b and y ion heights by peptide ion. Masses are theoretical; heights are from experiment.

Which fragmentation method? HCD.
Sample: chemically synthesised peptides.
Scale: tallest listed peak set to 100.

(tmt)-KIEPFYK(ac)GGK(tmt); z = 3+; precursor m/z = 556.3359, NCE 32
300.6996	2	b3++
330.7157	13	y4++
349.2259	8	b4++
376.2757	20	y1
412.2474	9	y5++
422.7601	2	b5++
433.2972	17	y2
471.3492	15	b2
485.7816	1	y6++
490.3187	100	y3
504.2918	2	b6++
534.3080	13	y7++
589.3445	5	b7++
600.3918	46	b3
617.8553	1	b8++
660.4242	27	y4
823.4875	13	y5
844.5130	17	b5
970.5559	2	y6
1007.5764	5	b6

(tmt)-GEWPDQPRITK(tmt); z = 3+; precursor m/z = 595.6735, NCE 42
287.1917	18	b1
373.7579	7	y4++
376.2757	47	y1
416.2343	100	b2
422.2843	20	y5++
477.3234	70	y2
486.3136	94	y6++
543.8271	2	y7++
590.4075	34	y3
592.3535	15	y8++
598.3065	7	b8++
602.3136	84	b3
685.3931	17	y9++
699.3663	3	b4
814.3933	85	b5
843.5613	3	y5
942.4518	11	b6
971.6199	3	y6
1183.6996	7	y8

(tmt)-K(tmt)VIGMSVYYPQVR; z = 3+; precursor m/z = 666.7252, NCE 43
175.1190	100	y1
250.1530	4	y4++
274.1874	7	y2
294.2177	40	b1++
343.7519	42	b2++
400.2939	23	b3++
402.2459	3	y3
428.8047	37	b4++
494.3249	29	b5++
499.2987	38	y4
537.8409	67	b6++
662.3621	16	y5
668.9068	17	b8++
686.4965	7	b2
825.4254	19	y6
856.6021	6	b4
924.4938	7	y7
1011.5258	10	y8
1074.6746	6	b6
1142.5663	3	y9
1199.5878	17	y10
1312.6719	8	y11
1411.7402	5	y12

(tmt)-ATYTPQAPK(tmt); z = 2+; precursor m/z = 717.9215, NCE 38
301.2073	27	b1
376.2757	13	y1
385.2421	3	y5++
402.2550	29	b2
473.3285	100	y2
544.3656	27	y3
565.3184	34	b3
666.3660	55	b4
672.4242	5	y4
769.4769	62	y5
870.5247	11	y6
891.4774	17	b6
962.5145	18	b7
1033.5880	4	y7
1134.6356	5	y8